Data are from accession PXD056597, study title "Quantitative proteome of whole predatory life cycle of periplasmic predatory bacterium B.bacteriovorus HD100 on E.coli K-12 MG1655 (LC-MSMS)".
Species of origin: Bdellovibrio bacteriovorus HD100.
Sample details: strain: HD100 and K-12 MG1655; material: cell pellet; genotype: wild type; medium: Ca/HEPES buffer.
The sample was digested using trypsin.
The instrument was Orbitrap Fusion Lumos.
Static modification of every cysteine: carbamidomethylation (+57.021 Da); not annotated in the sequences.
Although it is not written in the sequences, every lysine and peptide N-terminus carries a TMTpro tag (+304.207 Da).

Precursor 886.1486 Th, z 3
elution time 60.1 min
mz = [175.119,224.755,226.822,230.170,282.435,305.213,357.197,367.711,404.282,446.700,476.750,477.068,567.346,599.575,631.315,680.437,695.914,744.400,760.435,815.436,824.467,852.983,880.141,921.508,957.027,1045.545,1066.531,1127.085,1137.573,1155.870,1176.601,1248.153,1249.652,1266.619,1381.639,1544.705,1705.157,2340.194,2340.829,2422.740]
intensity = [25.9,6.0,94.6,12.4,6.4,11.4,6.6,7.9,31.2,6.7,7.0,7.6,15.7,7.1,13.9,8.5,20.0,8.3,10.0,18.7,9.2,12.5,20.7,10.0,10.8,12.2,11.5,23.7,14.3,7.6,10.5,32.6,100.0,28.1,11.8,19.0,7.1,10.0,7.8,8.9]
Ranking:
* VYLKYDEAGGHAINNIDR | secure, 99%
Mods: only the fixed ones
Elemental formula: C106[13C]14H188N28[15N]4O35
Precursor mass error: -1.0 ppm
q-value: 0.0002
Species: Bdellovibrio bacteriovorus
Order taken from the database: N14-D17
Ions assigned: 404.282 b1, 1266.619 y12, 175.119 y1, 1127.085 y17++, 880.141 p-H2O+++, 695.914 b6++, 1544.705 y14, 815.436 y7, 567.346 b2, 1137.573 y11, 631.315 y5, 852.983 b10++, 1045.545 y16++, 1381.639 y13, 1066.531 y10, 305.213 whole tag, 957.027 b12++, 760.435 b7++, 921.508 b11++, 824.467 b9++, 680.437 b3, 744.400 y6, 476.750 y8++